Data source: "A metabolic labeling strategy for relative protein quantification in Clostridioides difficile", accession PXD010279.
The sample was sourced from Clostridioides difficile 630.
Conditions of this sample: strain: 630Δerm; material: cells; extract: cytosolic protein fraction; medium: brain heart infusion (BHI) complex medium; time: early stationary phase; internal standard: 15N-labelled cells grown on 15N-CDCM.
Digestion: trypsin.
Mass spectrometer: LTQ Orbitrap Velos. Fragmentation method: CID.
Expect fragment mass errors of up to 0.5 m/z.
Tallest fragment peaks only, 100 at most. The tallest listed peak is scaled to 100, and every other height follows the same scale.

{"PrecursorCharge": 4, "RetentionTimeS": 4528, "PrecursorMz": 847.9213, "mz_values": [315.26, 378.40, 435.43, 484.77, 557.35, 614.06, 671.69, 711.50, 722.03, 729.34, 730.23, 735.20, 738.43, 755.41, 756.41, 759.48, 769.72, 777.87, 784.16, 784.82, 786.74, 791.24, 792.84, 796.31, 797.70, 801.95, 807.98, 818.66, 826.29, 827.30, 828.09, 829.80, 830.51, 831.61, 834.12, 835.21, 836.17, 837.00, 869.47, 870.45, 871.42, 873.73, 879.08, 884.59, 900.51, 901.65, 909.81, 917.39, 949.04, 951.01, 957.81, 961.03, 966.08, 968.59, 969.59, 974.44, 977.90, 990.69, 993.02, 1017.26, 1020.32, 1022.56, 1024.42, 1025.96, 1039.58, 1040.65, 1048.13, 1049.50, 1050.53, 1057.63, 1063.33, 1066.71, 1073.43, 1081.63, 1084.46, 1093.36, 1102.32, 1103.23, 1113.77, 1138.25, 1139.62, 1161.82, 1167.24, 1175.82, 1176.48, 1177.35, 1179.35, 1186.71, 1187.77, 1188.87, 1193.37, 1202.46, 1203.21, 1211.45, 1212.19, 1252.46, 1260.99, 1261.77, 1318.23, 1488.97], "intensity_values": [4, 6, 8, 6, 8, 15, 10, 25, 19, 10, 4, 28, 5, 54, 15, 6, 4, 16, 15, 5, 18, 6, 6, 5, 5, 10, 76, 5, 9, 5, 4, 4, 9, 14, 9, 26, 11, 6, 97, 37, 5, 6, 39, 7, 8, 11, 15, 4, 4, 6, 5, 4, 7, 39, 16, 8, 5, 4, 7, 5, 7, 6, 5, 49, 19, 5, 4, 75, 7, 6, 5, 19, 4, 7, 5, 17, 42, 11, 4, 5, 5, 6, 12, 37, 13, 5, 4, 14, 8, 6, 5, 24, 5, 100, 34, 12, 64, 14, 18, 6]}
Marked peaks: y3 (315.26) | y8^2+ (435.43) | b10^2+ (557.35) | b11^2+ (614.06) | b12^2+ (671.69) | b13^2+ (722.03) | y7 (755.41) | y7 isotope (756.41) | b14^2+ (786.74) | b15-18^2+ (834.12) | y8 (869.47) | y8 isotope (870.45) | b8 (884.59) | y16^2+ (909.81) | y9 (968.59) | y9 isotope (969.59) | y10-17 (1022.56) | y18^2+ (1024.42) | y10 (1039.58) | y10 isotope (1040.65) | b18^2+ (1066.71) | b19^2+ (1102.32) | b10 (1113.77) | b20^2+ (1175.82) | y11 (1186.71) | y11 isotope (1187.77) | b21^2+ (1211.45) | b22^2+ (1260.99)
Putative peptide: ALVM[+15.9949]KPIDTQLDTELDNW[+31.9898]AFAVNPDEVAPK
Reliability: 85%
Runners-up: anything else 15%
Calculated monoisotopic mass: 3387.6544 Da | Mass error: +0.5 ppm | Matched intensity: 46% | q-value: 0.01 | From protein: Pyruvate:ferredoxin oxidoreductase (pfo, Q183B6) | Position in protein: 761-790 | Species: Clostridioides difficile | Neutral mass: 3387.656 Da | Stretches of unproven order: A1-D8, T9-Q10, L15-W18, P24-V27, A28-K30